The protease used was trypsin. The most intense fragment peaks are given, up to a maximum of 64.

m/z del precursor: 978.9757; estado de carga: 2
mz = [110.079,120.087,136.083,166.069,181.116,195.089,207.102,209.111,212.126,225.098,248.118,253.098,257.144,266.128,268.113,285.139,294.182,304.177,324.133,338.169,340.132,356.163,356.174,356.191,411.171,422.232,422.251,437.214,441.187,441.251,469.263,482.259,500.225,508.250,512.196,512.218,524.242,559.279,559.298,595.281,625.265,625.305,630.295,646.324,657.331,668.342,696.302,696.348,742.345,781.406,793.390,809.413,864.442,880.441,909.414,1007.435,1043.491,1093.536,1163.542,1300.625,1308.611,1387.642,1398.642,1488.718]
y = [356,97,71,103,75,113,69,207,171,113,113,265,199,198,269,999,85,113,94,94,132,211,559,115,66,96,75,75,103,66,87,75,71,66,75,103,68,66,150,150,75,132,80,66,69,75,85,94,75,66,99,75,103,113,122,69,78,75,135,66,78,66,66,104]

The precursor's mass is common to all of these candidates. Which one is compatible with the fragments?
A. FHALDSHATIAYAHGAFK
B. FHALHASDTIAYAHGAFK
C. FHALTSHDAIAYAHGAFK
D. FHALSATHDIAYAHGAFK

Selected: C, FHALTSHDAIAYAHGAFK. How many b and y ions does each candidate match? 11 for A, 11 for B, 16 for C and 11 for D.

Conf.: 99%
Interpreted peaks: 257.144 = a2, 266.128 = internal AHG, 285.139 = b2, 294.182 = y2, 324.133 = internal HDA, 338.169 = b3-H2O, 356.174 = b3, 422.232 = y4, 437.214 = internal HDAI, 441.251 = a4, 469.263 = b4, 559.298 = y5, 657.331 = b6, 793.390 = y7, 864.442 = y8, 909.414 = b8, 1093.536 = b10, 1163.542 = y11, 1300.625 = y12, 1387.642 = y13, 1398.642 = b13, 1488.718 = y14